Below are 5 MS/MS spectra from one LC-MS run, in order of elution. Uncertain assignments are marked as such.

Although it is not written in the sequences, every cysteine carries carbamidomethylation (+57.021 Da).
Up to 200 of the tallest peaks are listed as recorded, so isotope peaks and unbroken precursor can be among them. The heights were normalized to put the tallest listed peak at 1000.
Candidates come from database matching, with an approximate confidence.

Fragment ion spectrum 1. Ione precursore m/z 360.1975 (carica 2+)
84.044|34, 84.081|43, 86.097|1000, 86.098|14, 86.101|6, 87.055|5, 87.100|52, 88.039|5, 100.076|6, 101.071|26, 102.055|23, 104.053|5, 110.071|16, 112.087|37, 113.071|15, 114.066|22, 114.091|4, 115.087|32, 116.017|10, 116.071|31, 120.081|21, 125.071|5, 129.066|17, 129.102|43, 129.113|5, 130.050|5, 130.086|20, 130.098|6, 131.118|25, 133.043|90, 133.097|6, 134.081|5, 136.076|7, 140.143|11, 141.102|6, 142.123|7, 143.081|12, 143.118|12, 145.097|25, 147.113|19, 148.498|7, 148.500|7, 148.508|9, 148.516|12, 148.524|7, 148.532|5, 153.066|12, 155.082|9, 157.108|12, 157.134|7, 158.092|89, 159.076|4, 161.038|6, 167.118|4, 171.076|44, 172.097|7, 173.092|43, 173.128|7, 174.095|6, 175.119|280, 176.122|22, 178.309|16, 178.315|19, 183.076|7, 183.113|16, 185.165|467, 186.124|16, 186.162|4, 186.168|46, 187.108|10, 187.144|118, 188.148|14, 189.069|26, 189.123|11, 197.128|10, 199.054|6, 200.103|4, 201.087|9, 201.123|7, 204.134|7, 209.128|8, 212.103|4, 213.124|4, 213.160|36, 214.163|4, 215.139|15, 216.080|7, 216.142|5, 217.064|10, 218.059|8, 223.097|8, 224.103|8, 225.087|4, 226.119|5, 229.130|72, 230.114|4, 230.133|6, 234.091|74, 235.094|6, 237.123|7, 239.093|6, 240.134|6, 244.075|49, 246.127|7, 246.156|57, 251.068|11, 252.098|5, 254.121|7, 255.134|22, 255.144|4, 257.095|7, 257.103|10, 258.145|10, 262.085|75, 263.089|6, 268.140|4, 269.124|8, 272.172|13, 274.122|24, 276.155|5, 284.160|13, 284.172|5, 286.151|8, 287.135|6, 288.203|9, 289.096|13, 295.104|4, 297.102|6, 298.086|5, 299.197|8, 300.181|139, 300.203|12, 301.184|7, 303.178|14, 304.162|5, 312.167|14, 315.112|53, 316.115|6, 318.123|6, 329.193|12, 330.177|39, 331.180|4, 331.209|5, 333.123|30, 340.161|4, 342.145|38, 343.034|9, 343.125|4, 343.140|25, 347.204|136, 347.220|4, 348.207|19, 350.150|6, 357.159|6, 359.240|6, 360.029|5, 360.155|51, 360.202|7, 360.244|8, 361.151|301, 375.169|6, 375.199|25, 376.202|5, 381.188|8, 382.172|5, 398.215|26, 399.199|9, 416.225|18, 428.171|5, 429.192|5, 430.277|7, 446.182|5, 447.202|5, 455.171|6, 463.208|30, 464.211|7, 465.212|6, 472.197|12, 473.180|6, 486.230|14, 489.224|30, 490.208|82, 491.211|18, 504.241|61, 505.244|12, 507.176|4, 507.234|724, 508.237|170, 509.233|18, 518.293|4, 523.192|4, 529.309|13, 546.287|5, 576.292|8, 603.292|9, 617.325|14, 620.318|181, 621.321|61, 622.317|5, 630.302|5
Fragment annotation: none made
ID: no confident match

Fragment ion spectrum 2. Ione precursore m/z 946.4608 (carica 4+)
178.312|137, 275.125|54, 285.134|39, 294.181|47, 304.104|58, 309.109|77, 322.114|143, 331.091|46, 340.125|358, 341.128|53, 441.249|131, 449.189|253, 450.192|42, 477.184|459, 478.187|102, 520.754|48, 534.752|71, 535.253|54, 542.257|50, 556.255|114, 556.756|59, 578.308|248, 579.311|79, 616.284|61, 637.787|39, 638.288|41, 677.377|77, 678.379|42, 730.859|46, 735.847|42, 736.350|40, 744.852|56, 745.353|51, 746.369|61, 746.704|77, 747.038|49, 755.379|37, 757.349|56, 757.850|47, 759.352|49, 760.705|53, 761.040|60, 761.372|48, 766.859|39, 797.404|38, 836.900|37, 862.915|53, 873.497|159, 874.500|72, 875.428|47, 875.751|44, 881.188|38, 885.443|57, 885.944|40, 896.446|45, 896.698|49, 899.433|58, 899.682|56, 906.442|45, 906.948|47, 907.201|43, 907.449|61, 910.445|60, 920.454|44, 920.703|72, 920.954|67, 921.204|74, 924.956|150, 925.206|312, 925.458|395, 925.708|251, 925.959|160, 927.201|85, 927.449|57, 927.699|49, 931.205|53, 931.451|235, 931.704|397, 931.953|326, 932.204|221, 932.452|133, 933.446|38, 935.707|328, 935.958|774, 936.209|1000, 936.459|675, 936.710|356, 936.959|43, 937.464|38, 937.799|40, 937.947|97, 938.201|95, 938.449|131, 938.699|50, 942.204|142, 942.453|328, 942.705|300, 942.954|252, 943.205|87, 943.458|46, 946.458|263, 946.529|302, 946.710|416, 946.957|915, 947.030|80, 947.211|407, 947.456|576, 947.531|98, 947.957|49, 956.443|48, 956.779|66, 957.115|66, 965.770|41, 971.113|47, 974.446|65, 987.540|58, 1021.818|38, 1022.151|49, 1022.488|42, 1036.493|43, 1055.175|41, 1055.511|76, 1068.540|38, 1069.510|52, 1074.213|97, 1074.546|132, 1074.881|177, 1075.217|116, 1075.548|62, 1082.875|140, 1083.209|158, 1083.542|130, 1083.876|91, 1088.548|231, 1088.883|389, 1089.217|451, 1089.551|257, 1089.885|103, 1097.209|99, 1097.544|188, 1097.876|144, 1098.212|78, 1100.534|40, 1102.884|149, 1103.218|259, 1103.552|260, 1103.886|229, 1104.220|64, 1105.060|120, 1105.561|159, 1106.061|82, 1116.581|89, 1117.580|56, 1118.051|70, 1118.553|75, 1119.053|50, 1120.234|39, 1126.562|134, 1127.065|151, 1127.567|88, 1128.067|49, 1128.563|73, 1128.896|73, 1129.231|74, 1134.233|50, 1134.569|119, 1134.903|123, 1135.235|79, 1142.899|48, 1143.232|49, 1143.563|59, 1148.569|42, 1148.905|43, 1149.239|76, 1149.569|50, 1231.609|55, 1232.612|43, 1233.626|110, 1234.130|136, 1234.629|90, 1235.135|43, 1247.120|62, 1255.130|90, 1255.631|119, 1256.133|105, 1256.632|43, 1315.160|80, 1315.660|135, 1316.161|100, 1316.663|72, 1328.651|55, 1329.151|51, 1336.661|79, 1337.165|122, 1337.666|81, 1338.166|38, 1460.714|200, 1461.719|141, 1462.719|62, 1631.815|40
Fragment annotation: none made
ID: unidentified

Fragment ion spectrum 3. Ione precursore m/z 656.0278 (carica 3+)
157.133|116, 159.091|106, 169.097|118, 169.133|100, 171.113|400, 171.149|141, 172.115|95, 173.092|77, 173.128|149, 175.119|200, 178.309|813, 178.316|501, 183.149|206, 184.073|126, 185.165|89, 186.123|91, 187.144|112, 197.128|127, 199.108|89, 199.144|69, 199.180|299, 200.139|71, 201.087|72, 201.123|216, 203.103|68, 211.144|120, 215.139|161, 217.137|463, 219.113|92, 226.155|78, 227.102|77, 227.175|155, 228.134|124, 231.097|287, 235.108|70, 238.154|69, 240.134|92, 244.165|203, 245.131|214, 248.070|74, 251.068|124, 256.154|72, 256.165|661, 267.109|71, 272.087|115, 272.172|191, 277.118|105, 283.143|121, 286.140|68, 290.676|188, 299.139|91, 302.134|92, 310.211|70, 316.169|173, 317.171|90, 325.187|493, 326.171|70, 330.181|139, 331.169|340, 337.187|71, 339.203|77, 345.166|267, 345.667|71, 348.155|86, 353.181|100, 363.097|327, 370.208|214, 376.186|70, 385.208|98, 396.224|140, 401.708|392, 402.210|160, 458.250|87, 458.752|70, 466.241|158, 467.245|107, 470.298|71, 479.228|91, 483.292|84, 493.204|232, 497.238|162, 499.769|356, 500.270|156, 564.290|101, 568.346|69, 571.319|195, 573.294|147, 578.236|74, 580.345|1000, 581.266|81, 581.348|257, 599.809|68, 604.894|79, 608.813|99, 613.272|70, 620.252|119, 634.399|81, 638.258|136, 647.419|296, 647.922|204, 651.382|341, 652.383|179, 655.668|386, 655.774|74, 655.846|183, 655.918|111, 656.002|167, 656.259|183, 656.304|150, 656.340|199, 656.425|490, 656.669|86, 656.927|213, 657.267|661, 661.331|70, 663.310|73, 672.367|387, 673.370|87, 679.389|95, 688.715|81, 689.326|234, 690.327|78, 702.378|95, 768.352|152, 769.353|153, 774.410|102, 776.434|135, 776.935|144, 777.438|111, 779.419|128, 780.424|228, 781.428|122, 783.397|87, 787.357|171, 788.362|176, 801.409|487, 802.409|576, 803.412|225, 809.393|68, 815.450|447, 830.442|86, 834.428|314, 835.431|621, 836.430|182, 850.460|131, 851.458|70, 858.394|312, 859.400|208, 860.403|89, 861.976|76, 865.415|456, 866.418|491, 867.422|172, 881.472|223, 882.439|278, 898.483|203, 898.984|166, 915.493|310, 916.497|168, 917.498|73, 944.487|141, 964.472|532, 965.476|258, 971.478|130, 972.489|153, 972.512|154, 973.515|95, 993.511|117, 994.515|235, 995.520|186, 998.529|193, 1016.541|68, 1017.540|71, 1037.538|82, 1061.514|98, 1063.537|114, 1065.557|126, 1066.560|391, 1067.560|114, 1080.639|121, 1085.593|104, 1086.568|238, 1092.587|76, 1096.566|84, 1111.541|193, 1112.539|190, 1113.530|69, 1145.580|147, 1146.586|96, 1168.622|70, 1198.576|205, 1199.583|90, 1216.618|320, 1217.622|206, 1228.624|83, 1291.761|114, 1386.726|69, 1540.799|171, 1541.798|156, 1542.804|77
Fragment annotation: none made
ID: no peptide assigned

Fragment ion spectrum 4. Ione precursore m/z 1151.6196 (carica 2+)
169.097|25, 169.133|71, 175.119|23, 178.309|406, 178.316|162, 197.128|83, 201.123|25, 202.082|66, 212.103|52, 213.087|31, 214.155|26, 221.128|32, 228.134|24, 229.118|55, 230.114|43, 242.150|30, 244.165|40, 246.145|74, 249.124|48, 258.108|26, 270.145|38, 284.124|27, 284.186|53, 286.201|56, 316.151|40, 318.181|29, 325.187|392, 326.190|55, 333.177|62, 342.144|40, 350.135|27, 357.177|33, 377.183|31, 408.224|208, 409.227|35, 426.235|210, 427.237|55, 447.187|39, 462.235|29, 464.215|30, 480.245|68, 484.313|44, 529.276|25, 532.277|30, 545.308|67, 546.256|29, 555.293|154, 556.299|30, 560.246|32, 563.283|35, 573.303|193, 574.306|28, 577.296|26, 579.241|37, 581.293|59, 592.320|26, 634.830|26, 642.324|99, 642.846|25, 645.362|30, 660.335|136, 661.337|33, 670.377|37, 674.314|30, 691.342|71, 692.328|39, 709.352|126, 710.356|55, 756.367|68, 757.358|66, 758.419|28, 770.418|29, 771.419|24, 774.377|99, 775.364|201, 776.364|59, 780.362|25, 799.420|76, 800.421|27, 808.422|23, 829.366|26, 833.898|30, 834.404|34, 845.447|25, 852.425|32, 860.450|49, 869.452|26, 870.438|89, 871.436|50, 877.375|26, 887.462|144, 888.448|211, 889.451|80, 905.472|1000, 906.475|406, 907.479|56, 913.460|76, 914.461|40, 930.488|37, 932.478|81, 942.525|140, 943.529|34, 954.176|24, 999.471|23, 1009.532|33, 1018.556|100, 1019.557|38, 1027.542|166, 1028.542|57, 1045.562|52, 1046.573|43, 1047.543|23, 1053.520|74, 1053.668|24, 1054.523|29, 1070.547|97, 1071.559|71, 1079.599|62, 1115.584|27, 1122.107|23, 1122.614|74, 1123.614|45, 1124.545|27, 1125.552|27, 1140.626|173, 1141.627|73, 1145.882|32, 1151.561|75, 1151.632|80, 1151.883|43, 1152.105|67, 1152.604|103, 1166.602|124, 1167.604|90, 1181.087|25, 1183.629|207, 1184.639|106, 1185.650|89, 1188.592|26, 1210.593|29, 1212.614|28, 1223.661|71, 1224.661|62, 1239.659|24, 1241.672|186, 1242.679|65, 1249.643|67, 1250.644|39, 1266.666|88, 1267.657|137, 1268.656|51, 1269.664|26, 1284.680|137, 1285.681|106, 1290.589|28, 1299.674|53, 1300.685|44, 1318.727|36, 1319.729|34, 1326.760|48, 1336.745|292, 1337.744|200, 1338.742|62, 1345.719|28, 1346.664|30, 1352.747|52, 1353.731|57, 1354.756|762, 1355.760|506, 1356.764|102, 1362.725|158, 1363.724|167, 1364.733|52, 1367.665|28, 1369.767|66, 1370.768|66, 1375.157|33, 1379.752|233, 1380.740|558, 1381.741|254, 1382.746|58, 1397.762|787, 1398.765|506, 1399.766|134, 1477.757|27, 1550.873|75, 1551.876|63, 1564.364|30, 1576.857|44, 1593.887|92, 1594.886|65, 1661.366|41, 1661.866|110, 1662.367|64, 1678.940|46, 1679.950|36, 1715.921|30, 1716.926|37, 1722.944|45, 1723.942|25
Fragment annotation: none made
ID: unassigned

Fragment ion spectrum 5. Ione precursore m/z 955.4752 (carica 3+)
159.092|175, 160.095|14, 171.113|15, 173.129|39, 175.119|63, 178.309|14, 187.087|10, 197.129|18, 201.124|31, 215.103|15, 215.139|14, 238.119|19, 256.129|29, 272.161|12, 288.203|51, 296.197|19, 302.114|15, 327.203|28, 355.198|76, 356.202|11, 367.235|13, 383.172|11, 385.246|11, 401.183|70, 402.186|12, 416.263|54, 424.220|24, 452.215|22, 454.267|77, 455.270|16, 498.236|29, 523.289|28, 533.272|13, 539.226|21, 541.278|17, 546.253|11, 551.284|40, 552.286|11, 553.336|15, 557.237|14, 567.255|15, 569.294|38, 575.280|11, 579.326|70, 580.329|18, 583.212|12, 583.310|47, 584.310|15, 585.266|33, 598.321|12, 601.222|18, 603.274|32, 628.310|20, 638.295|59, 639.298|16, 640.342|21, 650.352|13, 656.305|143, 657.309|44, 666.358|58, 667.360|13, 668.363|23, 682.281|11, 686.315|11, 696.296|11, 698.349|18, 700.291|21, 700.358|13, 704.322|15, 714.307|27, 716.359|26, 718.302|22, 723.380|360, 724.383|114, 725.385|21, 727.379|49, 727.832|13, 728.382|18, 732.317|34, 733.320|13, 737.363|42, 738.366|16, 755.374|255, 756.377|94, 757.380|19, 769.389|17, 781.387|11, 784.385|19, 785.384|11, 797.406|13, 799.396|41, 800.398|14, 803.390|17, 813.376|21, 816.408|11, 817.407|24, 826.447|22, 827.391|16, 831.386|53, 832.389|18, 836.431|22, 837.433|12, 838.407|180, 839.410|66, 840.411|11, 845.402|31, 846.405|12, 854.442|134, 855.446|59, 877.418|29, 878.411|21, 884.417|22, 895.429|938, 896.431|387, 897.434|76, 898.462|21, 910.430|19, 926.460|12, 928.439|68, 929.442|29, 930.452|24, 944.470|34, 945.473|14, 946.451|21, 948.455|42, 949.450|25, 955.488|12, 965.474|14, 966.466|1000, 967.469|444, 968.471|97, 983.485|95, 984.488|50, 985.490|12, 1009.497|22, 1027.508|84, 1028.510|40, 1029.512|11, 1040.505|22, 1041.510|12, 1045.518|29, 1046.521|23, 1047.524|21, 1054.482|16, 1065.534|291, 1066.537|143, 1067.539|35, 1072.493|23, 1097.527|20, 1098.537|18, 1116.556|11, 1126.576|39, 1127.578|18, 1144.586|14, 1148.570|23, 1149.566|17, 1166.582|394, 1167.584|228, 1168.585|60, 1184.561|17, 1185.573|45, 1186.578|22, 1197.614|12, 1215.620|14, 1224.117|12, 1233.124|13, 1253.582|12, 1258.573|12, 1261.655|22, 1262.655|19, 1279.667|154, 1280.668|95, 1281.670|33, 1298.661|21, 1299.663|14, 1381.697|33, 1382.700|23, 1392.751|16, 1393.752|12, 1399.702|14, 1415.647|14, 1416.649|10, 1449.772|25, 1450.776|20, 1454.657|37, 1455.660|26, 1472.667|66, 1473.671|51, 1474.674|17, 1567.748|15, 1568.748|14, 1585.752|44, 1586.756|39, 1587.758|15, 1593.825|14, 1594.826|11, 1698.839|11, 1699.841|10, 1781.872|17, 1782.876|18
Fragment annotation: none made
ID: no confident match

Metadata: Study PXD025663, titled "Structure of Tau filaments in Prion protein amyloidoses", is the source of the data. The material is from Homo sapiens. Conditions of this sample: material: frontal cortex; clinical group: Alzheimer disease; extract: sarkosyl-insoluble Tau fraction. Digestion of the proteins employed trypsin. Acquisition: HCD on Orbitrap Fusion Lumos.